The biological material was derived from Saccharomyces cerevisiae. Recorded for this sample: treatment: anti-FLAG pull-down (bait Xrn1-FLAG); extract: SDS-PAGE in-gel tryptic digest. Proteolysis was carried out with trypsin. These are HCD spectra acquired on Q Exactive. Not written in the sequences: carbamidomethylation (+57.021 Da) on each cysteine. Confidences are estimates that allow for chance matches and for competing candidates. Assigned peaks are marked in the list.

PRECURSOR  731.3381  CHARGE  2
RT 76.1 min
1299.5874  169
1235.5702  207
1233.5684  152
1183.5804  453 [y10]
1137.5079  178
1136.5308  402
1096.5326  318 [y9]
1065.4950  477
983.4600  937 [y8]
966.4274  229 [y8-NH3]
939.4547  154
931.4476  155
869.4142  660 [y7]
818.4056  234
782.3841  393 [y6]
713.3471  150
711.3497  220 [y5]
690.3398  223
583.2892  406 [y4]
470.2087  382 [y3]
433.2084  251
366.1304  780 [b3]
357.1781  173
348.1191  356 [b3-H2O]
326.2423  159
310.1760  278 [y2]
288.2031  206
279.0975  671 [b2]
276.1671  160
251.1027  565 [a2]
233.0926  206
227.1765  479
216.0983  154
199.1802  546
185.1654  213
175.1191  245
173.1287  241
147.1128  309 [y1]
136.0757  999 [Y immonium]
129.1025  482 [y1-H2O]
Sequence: YDSLNSAQLCYK - near certain, 99%
Modified residues: only the fixed ones; Calculated monoisotopic mass: 1460.6606 Da; Explained intensity: 60%; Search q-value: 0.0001; Taxon: Saccharomyces cerevisiae; Precursor neutral mass: 1460.662 Da; Stretches of unproven order: Y1-D2